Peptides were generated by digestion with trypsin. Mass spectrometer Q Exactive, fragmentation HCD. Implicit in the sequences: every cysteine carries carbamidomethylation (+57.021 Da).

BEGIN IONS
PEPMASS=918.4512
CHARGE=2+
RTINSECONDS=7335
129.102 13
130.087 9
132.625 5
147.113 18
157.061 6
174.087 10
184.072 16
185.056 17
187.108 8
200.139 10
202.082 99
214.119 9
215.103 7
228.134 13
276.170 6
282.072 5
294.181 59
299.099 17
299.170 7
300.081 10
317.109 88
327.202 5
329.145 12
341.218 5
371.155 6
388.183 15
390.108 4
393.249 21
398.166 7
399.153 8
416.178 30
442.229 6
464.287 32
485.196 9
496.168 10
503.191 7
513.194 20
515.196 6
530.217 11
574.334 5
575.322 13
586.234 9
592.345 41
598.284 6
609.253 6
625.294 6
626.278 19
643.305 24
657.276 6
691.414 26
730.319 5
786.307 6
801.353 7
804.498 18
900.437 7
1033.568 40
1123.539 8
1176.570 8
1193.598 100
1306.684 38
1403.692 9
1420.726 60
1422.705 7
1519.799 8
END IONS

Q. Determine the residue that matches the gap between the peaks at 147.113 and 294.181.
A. That is a gap of 147.068, so it matches phenylalanine (F) (residue mass 147.068).

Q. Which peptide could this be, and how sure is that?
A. NSDVNLCNDLVQAVFK [almost certain]

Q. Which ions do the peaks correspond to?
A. 147.113 = y1, 294.181 = y2, 393.249 = y3, 464.287 = y4, 592.345 = y5, 691.414 = y6, 804.498 = y7, 1033.568 = y9, 1193.598 = y10, 1306.684 = y11, 1420.726 = y12, 1519.799 = y13, 202.082 = b2, 317.109 = b3, 416.178 = b4, 530.217 = b5, 643.305 = b6, 129.102 = y1-H2O, 130.087 = y1-NH3, 276.170 = y2-H2O, 575.322 = y5-NH3, 1176.570 = y10-NH3, 1403.692 = y12-NH3, 184.072 = b2-H2O, 185.056 = b2-NH3, 299.099 = b3-H2O, 300.081 = b3-NH3, 398.166 = b4-H2O, 399.153 = b4-NH3, 513.194 = b5-NH3, 625.294 = b6-H2O, 626.278 = b6-NH3, 786.307 = b7-NH3, 174.087 = a2, 388.183 = a4, 187.108 = internal DV-CO, 200.139 = internal NL-CO, 214.119 = internal VN, 215.103 = internal DV, 228.134 = internal NL, 299.170 = internal VQA, 327.202 = internal VNL, 329.145 = internal DVN, 341.218 = internal LVQ, 390.108 = internal CND, 442.229 = internal DVNL, 503.191 = internal LCND